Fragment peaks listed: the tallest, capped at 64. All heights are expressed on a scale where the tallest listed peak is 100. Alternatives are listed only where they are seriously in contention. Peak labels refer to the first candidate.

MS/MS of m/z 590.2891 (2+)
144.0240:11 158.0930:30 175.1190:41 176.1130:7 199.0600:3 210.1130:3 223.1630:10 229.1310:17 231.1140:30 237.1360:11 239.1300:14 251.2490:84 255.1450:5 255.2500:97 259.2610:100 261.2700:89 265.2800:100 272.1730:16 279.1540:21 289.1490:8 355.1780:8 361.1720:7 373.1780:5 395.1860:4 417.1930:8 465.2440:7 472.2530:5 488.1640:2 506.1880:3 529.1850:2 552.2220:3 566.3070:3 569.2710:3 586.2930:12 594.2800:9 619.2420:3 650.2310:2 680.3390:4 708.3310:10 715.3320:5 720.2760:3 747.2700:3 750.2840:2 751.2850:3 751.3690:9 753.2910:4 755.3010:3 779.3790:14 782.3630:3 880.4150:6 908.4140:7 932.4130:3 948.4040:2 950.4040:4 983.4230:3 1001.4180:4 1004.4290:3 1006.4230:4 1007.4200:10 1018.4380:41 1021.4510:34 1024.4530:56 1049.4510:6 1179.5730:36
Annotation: 175.1190 y1 +R, 272.1730 y2 +P, 472.2530 y4 +AE, 586.2930 y5 +N, 715.3320 y6 +E, 465.2440 b1 +[TMTpro]-C[Carbamidomethyl], 594.2800 b2 +E, 708.3310 b3 +N, 779.3790 b4 +A, 908.4140 b5 +E, 158.0930 y1-17, 255.1450 y2-17, 569.2710 y5-17, 680.3390 a3, 751.3690 a4, 880.4150 a5, 1179.5730 parent
Peptide candidates:
* [TMTpro]-C[Carbamidomethyl]ENAEPR [0.99]
PTMs: a TMTpro tag on the N-terminus and carbamidomethylation on C1
Elemental formula: C41[13C]7H79N13[15N]2O17S
Calculated monoisotopic mass: 1178.5675 Da
Mass error: -3.2 ppm
Backbone bonds with an ion: 6 of 6
Observed mass: 1178.564 Da
Order not shown by the fragments: none

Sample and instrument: Species sampled: Cricetulus griseus. The sample: run type: fraction series; strain: CHO-K1 GS; material: cells; extract: tryptic peptides, high pH reversed-phase fraction; fraction: fraction 1. Peptides were produced with trypsin as the protease. These spectra were measured on timsTOF Pro.